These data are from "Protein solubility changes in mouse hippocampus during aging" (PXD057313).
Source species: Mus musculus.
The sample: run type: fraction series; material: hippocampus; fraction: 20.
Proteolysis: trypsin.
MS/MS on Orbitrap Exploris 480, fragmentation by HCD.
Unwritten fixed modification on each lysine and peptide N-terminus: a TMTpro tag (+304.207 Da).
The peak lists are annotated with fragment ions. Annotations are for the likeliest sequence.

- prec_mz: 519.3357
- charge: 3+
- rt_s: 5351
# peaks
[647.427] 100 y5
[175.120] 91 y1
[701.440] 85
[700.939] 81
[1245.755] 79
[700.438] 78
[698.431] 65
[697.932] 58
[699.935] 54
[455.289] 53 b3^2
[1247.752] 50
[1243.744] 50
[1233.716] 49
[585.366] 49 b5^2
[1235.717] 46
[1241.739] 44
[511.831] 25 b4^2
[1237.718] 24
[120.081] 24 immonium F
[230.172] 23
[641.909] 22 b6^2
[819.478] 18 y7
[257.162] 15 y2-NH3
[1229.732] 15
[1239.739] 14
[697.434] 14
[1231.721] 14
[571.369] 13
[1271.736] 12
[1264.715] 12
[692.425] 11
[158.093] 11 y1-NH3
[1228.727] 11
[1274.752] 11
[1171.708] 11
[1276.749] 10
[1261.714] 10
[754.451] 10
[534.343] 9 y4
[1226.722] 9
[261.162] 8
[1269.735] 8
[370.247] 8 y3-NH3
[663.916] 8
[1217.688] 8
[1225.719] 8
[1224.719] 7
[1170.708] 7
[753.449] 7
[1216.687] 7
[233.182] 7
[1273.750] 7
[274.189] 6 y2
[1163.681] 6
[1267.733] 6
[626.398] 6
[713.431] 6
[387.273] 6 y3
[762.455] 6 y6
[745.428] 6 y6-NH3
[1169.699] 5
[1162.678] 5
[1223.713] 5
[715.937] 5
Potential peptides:
1) KGDIFLVR | 99%
Modifications: only the fixed ones | Precursor error: +7.0 ppm | Intensity explained: 29% | Bond coverage: 7 of 7 | Protein: Transitional endoplasmic reticulum ATPase (Vcp, Q01853) | Order not shown by the fragments: none